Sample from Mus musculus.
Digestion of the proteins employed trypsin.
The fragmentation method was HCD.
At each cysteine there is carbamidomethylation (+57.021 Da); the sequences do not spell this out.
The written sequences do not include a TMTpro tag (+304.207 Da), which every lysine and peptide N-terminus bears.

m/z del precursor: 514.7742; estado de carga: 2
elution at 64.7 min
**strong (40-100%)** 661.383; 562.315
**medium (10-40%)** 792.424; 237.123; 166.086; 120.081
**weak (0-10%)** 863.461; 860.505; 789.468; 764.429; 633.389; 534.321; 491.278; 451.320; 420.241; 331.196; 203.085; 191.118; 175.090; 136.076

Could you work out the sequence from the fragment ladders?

At charge 2+, a precursor m/z of 514.7742 gives a neutral mass of 1027.534 Da.

b ladder, read from the N-terminal end, beginning with a proton (1.007):
b1 420.241: +419.234 = D with the terminal +304.21
b2 491.278: +71.037 = A
b3 562.315: +71.037 = A
b4 661.383: +99.068 = V
b5 792.424: +131.041 = M
b6 863.461: +71.037 = A
Step from the final b ion to the whole peptide (MH+ - H2O): 147.07 = F

Answer: the peptide is DAAVMAF, with calculated mass 1027.533 Da.

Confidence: very high
Annotated peaks: 120.081 imm. F; 166.086 y1; 175.090 int. MA-CO; 203.085 int. MA; 237.123 y2; 420.241 b1; 491.278 b2; 534.321 a3; 562.315 b3; 633.389 a4; 661.383 b4; 764.429 a5; 792.424 b5; 863.461 b6